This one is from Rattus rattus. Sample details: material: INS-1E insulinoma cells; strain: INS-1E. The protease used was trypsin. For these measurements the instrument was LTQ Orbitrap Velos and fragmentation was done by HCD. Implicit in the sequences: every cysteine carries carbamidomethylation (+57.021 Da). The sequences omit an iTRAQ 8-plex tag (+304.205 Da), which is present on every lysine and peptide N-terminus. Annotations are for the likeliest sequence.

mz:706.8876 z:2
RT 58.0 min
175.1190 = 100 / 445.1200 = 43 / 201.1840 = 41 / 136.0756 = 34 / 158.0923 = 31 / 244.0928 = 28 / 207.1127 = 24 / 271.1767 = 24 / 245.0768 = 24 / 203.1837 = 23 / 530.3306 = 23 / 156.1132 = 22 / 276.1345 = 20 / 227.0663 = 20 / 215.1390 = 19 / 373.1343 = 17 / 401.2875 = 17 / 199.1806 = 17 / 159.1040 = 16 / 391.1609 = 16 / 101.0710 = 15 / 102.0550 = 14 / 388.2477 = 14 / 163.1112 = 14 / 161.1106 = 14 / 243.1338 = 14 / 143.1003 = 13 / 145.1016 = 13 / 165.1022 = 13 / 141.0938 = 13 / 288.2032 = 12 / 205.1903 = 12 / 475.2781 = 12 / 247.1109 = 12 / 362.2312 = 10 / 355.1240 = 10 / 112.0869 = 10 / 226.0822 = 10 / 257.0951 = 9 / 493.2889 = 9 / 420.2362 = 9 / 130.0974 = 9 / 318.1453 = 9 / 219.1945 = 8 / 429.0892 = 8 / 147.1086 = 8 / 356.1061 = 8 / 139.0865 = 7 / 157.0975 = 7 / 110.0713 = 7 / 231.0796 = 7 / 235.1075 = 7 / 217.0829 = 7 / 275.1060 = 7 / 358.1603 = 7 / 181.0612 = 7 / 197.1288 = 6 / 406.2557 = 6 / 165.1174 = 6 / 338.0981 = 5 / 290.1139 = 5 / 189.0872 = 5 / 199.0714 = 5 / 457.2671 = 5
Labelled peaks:
175.1190	y1
288.2032	y2
401.2875	y3
530.3306	y4
493.2889	b2
158.0923	y1-NH3
271.1767	y2-NH3
475.2781	b2-H2O
355.1240	int QDE-H2O
358.1603	int DEL
373.1343	int QDE
391.1609	int FQD
101.0710	imm. Q
102.0550	imm. E
112.0869	imm. R-NH3
Sequence: TSFQDELIR - near certain
Mods: only the fixed ones
Calculated mass: 1411.7614 Da
Cleavages seen: 5 of 8
Neutral mass: 1411.761 Da
Residues the ladder does not order: T1-S2, F3-D5